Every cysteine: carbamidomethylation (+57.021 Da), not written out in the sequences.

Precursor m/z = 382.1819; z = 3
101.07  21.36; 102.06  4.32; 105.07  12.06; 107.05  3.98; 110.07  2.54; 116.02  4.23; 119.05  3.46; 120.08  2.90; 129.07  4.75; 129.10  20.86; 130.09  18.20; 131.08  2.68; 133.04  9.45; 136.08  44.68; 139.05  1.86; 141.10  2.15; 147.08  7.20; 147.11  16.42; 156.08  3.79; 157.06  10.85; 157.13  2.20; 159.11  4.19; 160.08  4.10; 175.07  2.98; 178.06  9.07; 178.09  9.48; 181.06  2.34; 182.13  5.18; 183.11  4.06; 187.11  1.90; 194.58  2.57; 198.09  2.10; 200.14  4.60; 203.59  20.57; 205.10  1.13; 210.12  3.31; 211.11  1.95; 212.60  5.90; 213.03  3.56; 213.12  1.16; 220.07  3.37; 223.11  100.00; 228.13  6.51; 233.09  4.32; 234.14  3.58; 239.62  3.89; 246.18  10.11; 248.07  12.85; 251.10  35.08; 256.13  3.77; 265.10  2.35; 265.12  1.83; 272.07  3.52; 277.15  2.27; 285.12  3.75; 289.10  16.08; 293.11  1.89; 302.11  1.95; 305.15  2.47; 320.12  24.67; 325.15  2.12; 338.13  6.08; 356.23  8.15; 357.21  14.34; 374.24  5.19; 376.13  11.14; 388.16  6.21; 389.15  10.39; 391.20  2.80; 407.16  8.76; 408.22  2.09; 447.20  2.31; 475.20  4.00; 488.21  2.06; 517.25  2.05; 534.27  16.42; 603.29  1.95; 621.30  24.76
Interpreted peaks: y(1) +K (147.11), y(2) +V (246.18), y(3) +Q (374.24), y(4) +C (534.27), y(5) +S (621.30), b(2) +SY (251.10), b(3) +S (338.13), y(1)-H2O (129.10), y(1)-NH3 (130.09), y(3)-H2O (356.23), y(3)-NH3 (357.21), y(4)-NH3 (517.25), y(5)-H2O (603.29), b(2)-H2O (233.09), b(3)-H2O (320.12), b(4)-H2O (407.16), a(2) (223.11), int. SS-CO (147.08), int. SS-H2O (157.06), int. SV-CO (159.11), int. SS (175.07), int. SV (187.11), int. QV-CO (200.14), int. SC-CO (220.07), int. QV (228.13), int. SC (248.07), int. CQ (289.10), int. SCQ (376.13), int. CQV (388.16), int. VSCQ (475.20), Q immonium (101.07), C(cam) immonium (133.04), Y immonium (136.08)
Best candidate: SYSSVSCQVK
Assignment confidence: 99%
Next best: none found
PTMs: only the fixed ones | Elemental formula: C47H77N13O18S | Measured neutral mass: 1143.524 Da | Order not shown by the fragments: S1-Y2, S4-V5

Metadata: Species sampled: Equus caballus. The sample: material: synovial fluid; extract: ProteoMiner depleted. Peptides were generated by digestion with trypsin. Tandem mass spectra were obtained on Q Exactive.